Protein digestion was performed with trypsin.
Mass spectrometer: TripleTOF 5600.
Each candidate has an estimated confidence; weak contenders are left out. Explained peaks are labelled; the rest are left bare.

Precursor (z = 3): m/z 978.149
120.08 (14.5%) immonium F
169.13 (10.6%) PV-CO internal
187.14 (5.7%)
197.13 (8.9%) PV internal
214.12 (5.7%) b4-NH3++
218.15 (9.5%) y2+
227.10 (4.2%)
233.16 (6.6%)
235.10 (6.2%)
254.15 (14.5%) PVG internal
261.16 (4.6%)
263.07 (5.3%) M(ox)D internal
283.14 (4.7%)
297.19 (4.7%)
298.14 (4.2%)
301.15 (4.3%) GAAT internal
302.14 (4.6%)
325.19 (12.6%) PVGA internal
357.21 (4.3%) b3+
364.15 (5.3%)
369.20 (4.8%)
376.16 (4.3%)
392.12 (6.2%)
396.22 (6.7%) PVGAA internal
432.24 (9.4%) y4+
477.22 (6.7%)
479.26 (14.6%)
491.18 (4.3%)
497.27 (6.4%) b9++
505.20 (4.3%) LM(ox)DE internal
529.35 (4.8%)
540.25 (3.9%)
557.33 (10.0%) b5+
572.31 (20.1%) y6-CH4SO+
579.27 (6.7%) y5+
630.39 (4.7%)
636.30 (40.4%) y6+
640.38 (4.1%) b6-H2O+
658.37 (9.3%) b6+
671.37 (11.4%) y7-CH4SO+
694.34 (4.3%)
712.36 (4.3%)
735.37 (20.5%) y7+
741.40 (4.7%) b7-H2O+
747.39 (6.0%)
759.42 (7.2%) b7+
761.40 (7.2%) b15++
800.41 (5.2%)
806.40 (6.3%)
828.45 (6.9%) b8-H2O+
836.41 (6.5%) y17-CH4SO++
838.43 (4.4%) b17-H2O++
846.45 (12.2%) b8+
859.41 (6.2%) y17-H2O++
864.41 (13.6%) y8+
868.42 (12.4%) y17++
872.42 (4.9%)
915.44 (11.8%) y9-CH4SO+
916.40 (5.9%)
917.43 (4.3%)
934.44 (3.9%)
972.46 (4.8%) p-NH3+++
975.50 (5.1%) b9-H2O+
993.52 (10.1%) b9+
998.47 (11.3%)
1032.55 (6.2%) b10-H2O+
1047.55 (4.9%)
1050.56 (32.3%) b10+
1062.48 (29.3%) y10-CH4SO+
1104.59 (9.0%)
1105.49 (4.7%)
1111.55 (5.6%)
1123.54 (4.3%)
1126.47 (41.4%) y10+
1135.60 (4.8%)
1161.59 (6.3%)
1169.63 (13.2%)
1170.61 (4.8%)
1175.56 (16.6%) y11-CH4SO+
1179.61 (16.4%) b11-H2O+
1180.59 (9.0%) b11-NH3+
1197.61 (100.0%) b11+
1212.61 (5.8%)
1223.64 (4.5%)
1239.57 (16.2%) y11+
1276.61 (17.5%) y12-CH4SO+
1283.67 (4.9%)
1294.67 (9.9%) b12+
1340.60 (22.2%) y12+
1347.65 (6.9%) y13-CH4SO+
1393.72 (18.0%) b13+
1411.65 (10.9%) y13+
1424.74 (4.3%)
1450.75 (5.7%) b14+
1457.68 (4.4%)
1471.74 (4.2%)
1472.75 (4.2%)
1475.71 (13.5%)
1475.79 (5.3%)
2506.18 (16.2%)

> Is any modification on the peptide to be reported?
Yes. To report: oxidation on M19 and oxidation on M24.

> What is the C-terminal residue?
Lysine, symbol K.

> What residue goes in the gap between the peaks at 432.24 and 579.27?
Measured gap 147.03 versus residue mass 147.04: a match to methionine (M) with oxidation.

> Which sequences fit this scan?
- KLDSLTTSFGFPVGAATLM(ox)DEVGM(ox)DVAK, 99%